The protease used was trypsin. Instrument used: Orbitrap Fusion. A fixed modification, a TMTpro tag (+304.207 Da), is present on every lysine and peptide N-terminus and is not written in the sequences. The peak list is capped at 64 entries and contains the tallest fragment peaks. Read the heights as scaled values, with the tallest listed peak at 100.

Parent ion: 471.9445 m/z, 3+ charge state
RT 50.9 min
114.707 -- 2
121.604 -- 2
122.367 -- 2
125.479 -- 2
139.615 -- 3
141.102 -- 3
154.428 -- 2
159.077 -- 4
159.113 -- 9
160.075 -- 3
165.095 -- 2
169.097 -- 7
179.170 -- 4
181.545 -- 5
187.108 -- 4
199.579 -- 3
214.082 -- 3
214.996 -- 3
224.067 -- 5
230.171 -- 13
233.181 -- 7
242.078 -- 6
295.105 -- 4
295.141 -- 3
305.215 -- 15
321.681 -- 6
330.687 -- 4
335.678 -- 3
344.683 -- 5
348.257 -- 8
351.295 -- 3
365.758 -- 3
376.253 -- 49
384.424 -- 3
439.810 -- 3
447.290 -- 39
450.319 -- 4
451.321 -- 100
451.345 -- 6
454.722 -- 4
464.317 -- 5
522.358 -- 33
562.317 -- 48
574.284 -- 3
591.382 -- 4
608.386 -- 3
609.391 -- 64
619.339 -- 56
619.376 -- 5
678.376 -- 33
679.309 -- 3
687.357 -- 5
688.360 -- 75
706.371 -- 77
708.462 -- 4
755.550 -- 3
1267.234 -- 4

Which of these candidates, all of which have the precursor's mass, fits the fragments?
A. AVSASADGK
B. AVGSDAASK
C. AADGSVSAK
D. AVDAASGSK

C
The number of matched b and y ions is 2 for A, 4 for B, 9 for C and 2 for D.

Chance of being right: 99%
Fragment annotation: 159.077 SA internal; 159.113 SV-CO internal; 169.097 SV-H2O internal; 187.108 SV internal; 305.215 cleaved tag; 348.257 a(1); 376.253 b(1); 447.290 b(2); 451.321 y(1); 522.358 y(2); 562.317 b(3); 591.382 y(3)-H2O; 609.391 y(3); 619.339 b(4); 678.376 a(5); 688.360 b(5)-H2O; 706.371 b(5); 708.462 y(4)